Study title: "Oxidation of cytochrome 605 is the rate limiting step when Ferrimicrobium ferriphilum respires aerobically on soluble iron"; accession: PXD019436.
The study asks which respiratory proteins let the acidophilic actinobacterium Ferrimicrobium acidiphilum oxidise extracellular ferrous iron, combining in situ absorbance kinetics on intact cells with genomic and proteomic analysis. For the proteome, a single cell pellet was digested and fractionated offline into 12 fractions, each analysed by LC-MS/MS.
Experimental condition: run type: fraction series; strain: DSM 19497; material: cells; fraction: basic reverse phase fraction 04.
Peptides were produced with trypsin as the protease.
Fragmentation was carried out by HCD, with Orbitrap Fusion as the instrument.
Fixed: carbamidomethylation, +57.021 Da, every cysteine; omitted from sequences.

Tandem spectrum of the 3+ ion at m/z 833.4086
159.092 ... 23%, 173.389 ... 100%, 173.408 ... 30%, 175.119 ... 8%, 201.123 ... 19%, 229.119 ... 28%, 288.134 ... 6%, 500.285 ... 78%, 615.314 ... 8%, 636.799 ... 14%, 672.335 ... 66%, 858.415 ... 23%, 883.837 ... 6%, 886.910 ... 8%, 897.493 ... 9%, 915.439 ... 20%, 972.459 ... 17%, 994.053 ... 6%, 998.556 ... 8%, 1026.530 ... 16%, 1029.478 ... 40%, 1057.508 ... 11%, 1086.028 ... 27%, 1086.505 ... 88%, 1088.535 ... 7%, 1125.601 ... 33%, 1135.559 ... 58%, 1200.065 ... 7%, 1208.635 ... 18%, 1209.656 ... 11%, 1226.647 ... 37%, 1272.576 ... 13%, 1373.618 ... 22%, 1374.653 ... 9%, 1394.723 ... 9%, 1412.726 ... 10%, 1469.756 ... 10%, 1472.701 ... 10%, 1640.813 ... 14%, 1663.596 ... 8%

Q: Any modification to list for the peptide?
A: No, none.

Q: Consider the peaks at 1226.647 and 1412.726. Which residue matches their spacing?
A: The two peaks differ by 186.079; this matches tryptophan (W), residue mass 186.079.

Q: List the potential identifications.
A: VEVGDILHYVTWGGGGWGDPLDR [99%]

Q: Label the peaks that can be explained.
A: immonium W (159.092), y1 (175.119), a2 (201.123), b2 (229.119), internal TW (288.134), y4 (500.285), y5 (615.314), y12^2+ (636.799), y6 (672.335), y7 (858.415), y16^2+ (886.910), y8 (915.439), y9 (972.459), b9 (1026.530), y10 (1029.478), y19^2+ (1057.508), y20^2+ (1086.028), y11 (1086.505), b10 (1125.601), y21^2+ (1135.559), y22^2+ (1200.065), b11-H2O (1208.635), b11 (1226.647), y12 (1272.576), y13 (1373.618), b12-H2O (1394.723), b12 (1412.726), b13 (1469.756), y14 (1472.701), b16 (1640.813)

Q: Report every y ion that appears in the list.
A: y1, y4, y5, y6, y7, y8, y9, y10, y11, y12, y13, y14, y16, y19, y20, y21 and y22.

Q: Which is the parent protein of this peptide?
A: Acetophenone carboxylase delta subunit (apc4, A0A0D8FXP2), residues 513 to 535.

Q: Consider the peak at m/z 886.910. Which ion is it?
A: The annotation at m/z 886.910 is y16^2+, which stands for the last 16 residues (HYVTWGGGGWGDPLDR), charge 2+.